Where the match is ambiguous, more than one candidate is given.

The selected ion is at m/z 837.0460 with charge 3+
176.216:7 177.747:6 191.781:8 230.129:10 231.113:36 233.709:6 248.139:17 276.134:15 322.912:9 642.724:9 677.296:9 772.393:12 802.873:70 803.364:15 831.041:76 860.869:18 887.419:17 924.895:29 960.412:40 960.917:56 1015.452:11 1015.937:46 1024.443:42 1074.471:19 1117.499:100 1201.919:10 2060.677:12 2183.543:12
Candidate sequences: {"QFSVQAEDERESTDDESNPLGR": "probable"}
Modifications: none
Backbone bonds with an ion: 6 of 21
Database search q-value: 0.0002
Protein's organism: Mus musculus
Observed mass: 2508.116 Da
Ion assignments: 772.393 y7; 887.419 y8; 924.895 y16^2; 960.412 y17^2; 1024.443 y18^2; 1117.499 y20^2; 276.134 b2; 1015.937 y18-NH3^2; 248.139 a2; 831.041 precursor-H2O^3; 960.917 y17^2 iso1

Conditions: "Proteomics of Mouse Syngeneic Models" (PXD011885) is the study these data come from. organism=Mus musculus. Conditions of this sample: strain: EL4; tumor type: T cell lymphoma; extract: membrane-enriched fraction. The proteins had been digested by trypsin. The instrument was Q Exactive, and the fragmentation method was HCD.